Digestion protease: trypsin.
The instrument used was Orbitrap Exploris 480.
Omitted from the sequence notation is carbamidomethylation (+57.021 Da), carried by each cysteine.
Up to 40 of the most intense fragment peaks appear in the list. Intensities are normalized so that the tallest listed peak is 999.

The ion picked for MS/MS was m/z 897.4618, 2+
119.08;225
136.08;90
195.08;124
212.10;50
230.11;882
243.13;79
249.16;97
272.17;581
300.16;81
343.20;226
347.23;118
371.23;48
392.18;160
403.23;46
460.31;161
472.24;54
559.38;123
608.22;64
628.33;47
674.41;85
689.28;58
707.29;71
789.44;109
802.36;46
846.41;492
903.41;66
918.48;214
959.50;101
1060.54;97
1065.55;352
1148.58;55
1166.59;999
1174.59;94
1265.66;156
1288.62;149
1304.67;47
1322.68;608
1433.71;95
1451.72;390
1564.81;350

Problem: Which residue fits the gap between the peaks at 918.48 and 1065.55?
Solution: Measured gap 147.07 versus residue mass 147.07: a match to phenylalanine (F).

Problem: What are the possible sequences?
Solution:
1. TQLEGVTFEDDVLTVK	confident, 99%

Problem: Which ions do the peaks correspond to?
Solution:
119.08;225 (unassigned)
136.08;90 (unassigned)
195.08;124 (unassigned)
212.10;50 (b2-H2O)
230.11;882 (b2)
243.13;79 (internal LE)
249.16;97 (unassigned)
272.17;581 (unassigned)
300.16;81 (internal LEG)
343.20;226 (b3)
347.23;118 (y3)
371.23;48 (unassigned)
392.18;160 (unassigned)
403.23;46 (unassigned)
460.31;161 (y4)
472.24;54 (b4)
559.38;123 (y5)
608.22;64 (unassigned)
628.33;47 (b6)
674.41;85 (y6)
689.28;58 (unassigned)
707.29;71 (unassigned)
789.44;109 (y7)
802.36;46 (unassigned)
846.41;492 (unassigned)
903.41;66 (unassigned)
918.48;214 (y8)
959.50;101 (unassigned)
1060.54;97 (unassigned)
1065.55;352 (y9)
1148.58;55 (y10-H2O)
1166.59;999 (y10)
1174.59;94 (unassigned)
1265.66;156 (y11)
1288.62;149 (unassigned)
1304.67;47 (y12-H2O)
1322.68;608 (y12)
1433.71;95 (y13-H2O)
1451.72;390 (y13)
1564.81;350 (y14)